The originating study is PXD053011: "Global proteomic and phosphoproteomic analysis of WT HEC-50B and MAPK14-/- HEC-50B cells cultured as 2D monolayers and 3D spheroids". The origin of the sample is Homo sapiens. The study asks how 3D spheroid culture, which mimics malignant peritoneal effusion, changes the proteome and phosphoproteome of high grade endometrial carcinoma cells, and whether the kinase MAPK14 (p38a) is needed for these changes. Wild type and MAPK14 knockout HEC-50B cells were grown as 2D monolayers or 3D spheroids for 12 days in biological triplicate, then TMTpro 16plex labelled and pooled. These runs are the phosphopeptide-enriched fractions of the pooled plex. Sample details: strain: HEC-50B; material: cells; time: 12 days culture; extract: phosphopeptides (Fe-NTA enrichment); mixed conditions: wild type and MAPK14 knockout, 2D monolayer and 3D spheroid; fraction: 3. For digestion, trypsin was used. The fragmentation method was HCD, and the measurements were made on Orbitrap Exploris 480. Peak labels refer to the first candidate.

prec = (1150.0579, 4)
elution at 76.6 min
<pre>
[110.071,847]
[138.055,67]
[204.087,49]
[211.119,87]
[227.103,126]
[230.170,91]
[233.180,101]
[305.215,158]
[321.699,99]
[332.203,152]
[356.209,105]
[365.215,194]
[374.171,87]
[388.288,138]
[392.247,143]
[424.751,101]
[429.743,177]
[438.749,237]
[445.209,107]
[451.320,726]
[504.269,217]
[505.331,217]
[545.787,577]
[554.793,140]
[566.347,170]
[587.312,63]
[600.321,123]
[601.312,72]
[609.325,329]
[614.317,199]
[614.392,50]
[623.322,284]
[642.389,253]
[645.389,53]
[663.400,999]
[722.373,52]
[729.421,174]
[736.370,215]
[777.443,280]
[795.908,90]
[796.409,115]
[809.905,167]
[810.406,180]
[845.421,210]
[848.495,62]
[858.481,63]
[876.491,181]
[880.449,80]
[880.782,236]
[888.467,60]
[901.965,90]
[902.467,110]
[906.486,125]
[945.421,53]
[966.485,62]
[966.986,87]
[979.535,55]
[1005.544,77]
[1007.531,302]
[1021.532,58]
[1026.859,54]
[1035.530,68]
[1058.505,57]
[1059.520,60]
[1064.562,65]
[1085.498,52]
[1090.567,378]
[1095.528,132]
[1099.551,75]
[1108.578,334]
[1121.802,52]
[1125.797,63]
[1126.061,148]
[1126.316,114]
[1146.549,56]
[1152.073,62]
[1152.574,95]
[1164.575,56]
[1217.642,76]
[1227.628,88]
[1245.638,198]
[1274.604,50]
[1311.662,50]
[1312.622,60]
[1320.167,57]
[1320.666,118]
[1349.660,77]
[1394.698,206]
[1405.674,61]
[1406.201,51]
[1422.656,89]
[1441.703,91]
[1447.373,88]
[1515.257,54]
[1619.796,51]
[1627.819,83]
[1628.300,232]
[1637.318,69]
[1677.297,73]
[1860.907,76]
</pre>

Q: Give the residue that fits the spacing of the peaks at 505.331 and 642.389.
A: The match is histidine (H): gap 137.058, residue mass 137.059.

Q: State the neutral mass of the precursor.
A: From (m/z − 1.00728) × 4 we get 4596.202 Da.

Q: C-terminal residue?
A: K, that is, lysine.

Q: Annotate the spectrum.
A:
  451.320 y(1)
  566.347 y(2)
  663.400 y(3)
  332.203 y(3)++
  777.443 y(4)
  906.486 y(5)
  1035.530 y(6)
  1164.575 y(7)
  1422.656 y(9)
  1860.907 y(13)
  392.247 b(1)
  505.331 b(2)
  642.389 b(3)
  321.699 b(3)++
  729.421 b(4)
  365.215 b(4)++
  876.491 b(5)
  438.749 b(5)++
  1007.531 b(6)
  504.269 b(6)++
  1108.578 b(7)
  554.793 b(7)++
  1245.638 b(8)
  623.322 b(8)++
  736.370 b(10)++
  809.905 b(11)++
  845.421 b(12)++
  901.965 b(13)++
  966.485 b(14)++
  1095.528 b(16)++
  1152.073 b(17)++
  645.389 y(3)-H2O
  888.467 y(5)-H2O
  356.209 b(4)-H2O++
  858.481 b(5)-H2O
  429.743 b(5)-H2O++
  1090.567 b(7)-H2O
  545.787 b(7)-H2O++
  1227.628 b(8)-H2O
  614.317 b(8)-H2O++
  1320.167 b(20)-H3PO4++
  614.392 a(3)
  848.495 a(5)
  979.535 a(6)
  1217.642 a(8)
  227.103 int PE
  374.171 int PEF
  445.209 int PEFA
  110.071 immonium H
  305.215 intact tag
  810.406 b(11)++ 13C
  902.467 b(13)++ 13C
  966.986 b(14)++ 13C
  1152.574 b(17)++ 13C
  1320.666 b(20)-H3PO4++ 13C

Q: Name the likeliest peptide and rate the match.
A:
- (tmtpro)-SIHSFMTHPEFAIEEELPRT(ph)PLLDEEEEENPDK(tmtpro) | 99%

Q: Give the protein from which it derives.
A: Plasma membrane calcium-transporting ATPase 4 (ATP2B4, P23634), residues 1162 to 1194.